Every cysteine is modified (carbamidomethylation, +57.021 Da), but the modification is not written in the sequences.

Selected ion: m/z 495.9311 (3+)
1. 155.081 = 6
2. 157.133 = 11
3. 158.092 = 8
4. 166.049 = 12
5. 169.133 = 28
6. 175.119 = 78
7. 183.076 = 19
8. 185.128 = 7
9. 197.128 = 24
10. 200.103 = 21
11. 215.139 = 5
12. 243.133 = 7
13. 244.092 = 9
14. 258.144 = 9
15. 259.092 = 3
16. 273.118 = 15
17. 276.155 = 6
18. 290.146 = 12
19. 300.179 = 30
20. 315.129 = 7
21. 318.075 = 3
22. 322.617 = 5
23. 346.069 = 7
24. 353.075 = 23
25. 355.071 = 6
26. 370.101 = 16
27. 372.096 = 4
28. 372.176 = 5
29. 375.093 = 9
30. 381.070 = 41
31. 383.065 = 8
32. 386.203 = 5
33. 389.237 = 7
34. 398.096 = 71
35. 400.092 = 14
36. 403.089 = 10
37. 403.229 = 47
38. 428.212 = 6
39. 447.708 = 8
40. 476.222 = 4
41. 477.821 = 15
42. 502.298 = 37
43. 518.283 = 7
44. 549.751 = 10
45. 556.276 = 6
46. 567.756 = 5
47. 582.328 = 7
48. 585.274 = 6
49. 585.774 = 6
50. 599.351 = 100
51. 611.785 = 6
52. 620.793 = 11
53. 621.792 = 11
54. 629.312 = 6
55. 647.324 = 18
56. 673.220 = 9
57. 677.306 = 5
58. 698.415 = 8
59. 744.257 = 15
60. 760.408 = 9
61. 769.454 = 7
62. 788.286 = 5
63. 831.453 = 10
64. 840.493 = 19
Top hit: LAQDAGVALEEIEK - good, 90%
Theoretical neutral mass: 1484.7722 Da; Precursor error: -0.5 ppm; Protein: Protein PilJ (pilJ, P42257); Organism: Pseudomonas aeruginosa; Measured neutral mass: 1484.771 Da; Order taken from the database: L1-A2, Q3-D4, A5-G6, E13-K14
Peak labels: 157.133 (a2) | 185.128 (b2) | 258.144 (y2-H2O) | 276.155 (y2) | 389.237 (y3) | 428.212 (b4) | 518.283 (y4) | 556.276 (b6) | 629.312 (y5-H2O) | 647.324 (y5) | 760.408 (y6) | 831.453 (y7)

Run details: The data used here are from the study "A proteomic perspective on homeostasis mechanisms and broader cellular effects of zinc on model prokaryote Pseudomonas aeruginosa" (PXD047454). Sample origin: Pseudomonas aeruginosa PAO1. Proteomic study of how zinc availability affects Pseudomonas aeruginosa, comparing cultures grown in M9 minimal medium with or without 14.2 µM added Zn2+. Strain MPAO1 and a cntM knockout unable to make the zinc-complexing metabolite pseudopaline were used, with biological triplicates analysed by both DDA and DIA. The digestion used trypsin. The mass spectrometer was Q Exactive.